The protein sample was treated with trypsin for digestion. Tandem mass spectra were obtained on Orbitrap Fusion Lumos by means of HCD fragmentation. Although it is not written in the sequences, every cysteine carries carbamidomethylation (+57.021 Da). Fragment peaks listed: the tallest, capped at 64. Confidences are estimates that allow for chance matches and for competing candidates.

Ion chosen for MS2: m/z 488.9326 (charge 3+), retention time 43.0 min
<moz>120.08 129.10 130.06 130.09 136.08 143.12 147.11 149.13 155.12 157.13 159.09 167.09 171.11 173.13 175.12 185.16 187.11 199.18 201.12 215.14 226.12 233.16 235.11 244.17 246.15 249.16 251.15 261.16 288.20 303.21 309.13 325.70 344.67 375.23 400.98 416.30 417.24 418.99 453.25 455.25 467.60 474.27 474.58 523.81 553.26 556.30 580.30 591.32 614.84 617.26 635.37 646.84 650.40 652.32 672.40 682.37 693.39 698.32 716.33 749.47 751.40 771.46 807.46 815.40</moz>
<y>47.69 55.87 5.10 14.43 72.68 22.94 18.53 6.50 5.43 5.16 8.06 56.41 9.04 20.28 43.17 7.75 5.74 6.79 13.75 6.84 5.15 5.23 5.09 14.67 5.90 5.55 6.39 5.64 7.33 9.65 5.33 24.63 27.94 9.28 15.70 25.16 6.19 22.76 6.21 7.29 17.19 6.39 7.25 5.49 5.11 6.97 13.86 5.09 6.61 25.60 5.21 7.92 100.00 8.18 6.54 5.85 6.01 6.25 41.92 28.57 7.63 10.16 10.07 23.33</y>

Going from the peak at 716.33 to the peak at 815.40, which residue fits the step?
Spacing 99.07 -> valine (V), residue mass 99.07.

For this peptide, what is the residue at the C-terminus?
Arginine, symbol R.

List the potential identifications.
TVT[Dehydrated]AM[Oxidation]DVVYALKR
Match confidence: 0.85
Next best: anything else (confidence 0.15)

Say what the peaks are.
650.40 is y(5), 136.08 is imm. Y, 175.12 is y(1), 716.33 is b(7), 749.47 is y(6), 617.26 is b(6), 416.30 is y(3), 325.70 is y(5)++, 815.40 is b(8), 173.13 is a(2), 467.60 is prec-CH4SO+++, 244.17 is y(4)++, 201.12 is b(2), 303.21 is y(2), 375.23 is y(6)++, 652.32 is b(7)-CH4SO, 751.40 is b(8)-CH4SO, 455.25 is y(12)+++, 698.32 is b(7)-H2O, 682.37 is y(12)++, 553.26 is b(6)-CH4SO, 235.11 is internal YA, 591.32 is y(10)++